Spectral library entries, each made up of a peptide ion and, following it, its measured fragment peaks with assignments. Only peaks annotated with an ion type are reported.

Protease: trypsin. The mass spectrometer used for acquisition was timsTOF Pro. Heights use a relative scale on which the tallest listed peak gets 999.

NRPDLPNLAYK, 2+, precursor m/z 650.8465
271.1503 79 b_2
310.1716 127 y_2
347.1781 42 b_6^2
381.2120 93 y_3
404.2003 40 b_7^2
460.7469 274 b_8^2
466.2006 49 b_4-NH3
482.2657 64 internal RPDL
483.2251 515 b_4
494.2911 86 y_4
496.2661 155 b_9^2
496.7663 165 b_9^2 iso1
515.7711 37 y_9^2
568.3181 38 a_5
577.8068 41 b_10^2
596.3070 516 b_5
641.8427 108 prec-H2O^2
642.3447 167 prec-NH3^2
705.3881 226 y_6
807.4012 999 b_7
818.4706 252 y_7
920.4796 284 b_8
963.5232 292 a_9
991.5196 874 b_9
1030.5490 123 y_9
1137.5616 40 b_10-NH3
1154.5844 110 b_10
1155.5874 134 b_10 iso1
Estimated probability: 0.99